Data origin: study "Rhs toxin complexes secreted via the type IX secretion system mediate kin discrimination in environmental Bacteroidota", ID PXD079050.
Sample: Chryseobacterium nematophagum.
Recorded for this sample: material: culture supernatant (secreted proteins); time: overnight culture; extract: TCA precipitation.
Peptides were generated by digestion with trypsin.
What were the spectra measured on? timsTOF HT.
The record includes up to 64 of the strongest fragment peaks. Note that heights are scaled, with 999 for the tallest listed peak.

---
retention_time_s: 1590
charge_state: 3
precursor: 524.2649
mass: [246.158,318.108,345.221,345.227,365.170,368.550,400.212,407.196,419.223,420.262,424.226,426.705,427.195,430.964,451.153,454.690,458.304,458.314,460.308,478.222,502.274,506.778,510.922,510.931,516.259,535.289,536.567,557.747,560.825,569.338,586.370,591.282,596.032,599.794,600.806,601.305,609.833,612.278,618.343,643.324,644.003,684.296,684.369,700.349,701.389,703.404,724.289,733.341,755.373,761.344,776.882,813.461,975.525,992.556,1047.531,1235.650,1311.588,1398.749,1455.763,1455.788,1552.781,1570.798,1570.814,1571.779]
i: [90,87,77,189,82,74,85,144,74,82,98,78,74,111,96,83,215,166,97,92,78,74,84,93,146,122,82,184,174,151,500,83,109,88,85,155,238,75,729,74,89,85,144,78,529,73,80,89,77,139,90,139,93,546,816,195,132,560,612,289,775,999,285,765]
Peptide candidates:
  DGYDKYKDQIVAR (99%)
Chemical formula: C69H107N19O23 | Calculated monoisotopic mass: 1569.7787 Da | Precursor mass error: -3.7 ppm | From protein: YtxH domain-containing protein (D1631_10565, A0A3M7TJH8) | Location: 87-99 | Species: Chryseobacterium nematophagum
Peak assignments: y2 at 246.158; b3-18 at 318.108; y3 at 345.227; internal YDK at 407.196; internal KYK at 420.262; b7-18^2 at 426.705; b7-17^2 at 427.195; b4 at 451.153; y4 at 458.304; internal DKYK at 535.289; y9^2 at 560.825; y5-17 at 569.338; y5 at 586.370; y10-17^2 at 609.833; y10^2 at 618.343; y6-17 at 684.369; y6 at 701.389; b6-18 at 724.289; y8-17 at 975.525; y8 at 992.556; y10 at 1235.650; y11 at 1398.749; y12 at 1455.763; p at 1570.798